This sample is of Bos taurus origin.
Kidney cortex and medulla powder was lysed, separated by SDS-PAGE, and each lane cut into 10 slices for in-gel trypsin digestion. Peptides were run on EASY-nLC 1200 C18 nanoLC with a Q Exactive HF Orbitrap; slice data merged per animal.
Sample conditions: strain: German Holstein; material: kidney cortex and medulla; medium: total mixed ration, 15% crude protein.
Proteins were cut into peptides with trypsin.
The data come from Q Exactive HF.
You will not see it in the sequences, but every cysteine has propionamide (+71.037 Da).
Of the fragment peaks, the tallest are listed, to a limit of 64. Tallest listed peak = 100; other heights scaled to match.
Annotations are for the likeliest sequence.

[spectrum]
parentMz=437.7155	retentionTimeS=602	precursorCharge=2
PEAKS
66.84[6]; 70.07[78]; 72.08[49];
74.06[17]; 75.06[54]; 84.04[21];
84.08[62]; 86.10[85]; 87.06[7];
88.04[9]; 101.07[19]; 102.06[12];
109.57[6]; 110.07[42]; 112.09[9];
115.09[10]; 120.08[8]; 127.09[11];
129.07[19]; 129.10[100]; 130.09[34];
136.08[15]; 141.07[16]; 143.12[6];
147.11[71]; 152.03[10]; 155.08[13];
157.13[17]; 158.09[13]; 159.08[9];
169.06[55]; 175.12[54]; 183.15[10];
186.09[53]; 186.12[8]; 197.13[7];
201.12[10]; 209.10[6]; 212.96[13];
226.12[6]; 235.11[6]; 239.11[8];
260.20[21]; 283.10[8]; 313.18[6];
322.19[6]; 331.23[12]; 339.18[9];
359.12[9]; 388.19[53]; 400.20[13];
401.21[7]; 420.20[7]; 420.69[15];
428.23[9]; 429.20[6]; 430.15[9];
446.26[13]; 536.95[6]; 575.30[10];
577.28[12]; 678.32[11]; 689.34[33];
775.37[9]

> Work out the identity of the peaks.
- E-H2O immonium, 84.04
- K-NH3 immonium, 84.08
- L/I immonium, 86.10
- N immonium, 87.06
- D immonium, 88.04
- Q immonium, 101.07
- E immonium, 102.06
- y1-H2O, 129.10
- y1-NH3, 130.09
- y1, 147.11
- a2, 158.09
- b2-NH3, 169.06
- b2, 186.09
- y2, 260.20
- b3-NH3, 283.10
- y3, 331.23
- internal NED, 359.12
- y7-H2O++, 400.20
- precursor-NH3++, 429.20
- internal NEDA, 430.15
- y4, 446.26
- y5, 575.30
- y6, 689.34

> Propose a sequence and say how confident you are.
GQNEDALK
Estimated probability: 99%

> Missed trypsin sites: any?
Zero.

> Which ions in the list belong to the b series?
b2.

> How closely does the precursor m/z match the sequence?
Calculated m/z: 437.7169; error: -3.2 ppm.